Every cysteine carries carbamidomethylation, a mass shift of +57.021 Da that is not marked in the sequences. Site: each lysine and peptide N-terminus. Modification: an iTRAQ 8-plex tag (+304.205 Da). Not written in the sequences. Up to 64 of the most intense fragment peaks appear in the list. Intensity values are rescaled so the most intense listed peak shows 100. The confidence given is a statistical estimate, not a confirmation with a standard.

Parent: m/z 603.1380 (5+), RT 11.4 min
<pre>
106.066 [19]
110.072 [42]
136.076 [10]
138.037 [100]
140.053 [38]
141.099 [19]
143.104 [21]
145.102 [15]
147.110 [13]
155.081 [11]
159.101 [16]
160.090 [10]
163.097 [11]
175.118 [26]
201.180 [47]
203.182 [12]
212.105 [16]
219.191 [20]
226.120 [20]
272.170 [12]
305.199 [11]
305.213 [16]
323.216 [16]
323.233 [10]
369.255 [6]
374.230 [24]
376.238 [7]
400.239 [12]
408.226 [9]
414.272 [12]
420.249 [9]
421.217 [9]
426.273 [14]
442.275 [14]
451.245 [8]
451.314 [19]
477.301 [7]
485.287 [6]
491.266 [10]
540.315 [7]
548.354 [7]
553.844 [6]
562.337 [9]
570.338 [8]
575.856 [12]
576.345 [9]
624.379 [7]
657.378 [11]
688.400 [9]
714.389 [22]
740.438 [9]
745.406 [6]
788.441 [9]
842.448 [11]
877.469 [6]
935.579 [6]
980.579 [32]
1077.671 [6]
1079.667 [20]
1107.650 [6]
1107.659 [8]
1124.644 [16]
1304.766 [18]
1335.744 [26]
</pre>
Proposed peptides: {"KNEVAPGAAETPNPSLAVATPGRR": "secure, 99%"}
Modifications: only the fixed ones
Intensity explained: 23%
Order taken from the database: A9-E10, P12-N13, P14-V18, A19-T20, P21-R23
Annotated peaks: 980.579 = b3+; 175.118 = y1+; 1335.744 = y13+; 1079.667 = b4+; 1304.766 = b7+; 1124.644 = y11+; 305.213 = tag ion; 426.273 = b2++; 575.856 = b5++; 657.378 = y6+; 688.400 = b8++; 788.441 = b10++; 624.379 = b6++; 369.255 = b1++; 485.287 = y4+

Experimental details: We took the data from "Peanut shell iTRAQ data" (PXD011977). In terms of species, the sample is from Arachis hypogaea. Sample conditions: run type: fraction series; material: shell; extract: high-pH reversed-phase peptide fraction; itraq channels: mixed treatment conditions. For digestion, trypsin was used. The instrument in this experiment was TripleTOF 5600.